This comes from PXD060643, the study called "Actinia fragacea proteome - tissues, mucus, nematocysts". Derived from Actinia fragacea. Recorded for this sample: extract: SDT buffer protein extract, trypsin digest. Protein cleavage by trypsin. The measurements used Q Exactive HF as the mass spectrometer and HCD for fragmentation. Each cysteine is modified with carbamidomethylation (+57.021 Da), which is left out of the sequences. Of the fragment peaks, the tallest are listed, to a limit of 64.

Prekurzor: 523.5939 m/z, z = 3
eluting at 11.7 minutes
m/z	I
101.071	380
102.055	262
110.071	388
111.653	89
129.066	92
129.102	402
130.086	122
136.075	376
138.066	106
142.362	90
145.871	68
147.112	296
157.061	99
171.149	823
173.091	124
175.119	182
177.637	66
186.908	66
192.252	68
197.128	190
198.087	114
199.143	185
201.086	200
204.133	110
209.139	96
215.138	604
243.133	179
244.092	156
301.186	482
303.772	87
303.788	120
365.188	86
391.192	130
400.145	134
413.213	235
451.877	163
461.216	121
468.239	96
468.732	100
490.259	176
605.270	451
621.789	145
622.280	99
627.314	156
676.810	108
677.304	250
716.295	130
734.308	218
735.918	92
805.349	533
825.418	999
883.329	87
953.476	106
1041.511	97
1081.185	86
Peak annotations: 175.119: y1; 391.192: y3; 490.259: y4; 627.314: y5; 825.418: y7; 413.213: y7++; 953.476: y8; 621.789: y11++; 199.143: b2; 468.239: y8-H2O++; 468.732: y8-NH3++; 676.810: y12-H2O++; 677.304: y12-NH3++; 171.149: a2; 101.071: imm(Q); 102.055: imm(E); 110.071: imm(H)
First choice: VVQDSSQPTHVSER
Certainty: 99%
Close rivals: none
Formula: C64H105N21O25
Precursor mass error: +0.5 ppm
Backbone bonds with an ion: 8 of 13
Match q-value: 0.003
Protein: Glutamic acid-rich protein-like (LOC116293607, A0A6P8HPD5)
Stretches of unproven order: D4-S6, P8-T9, S12-E13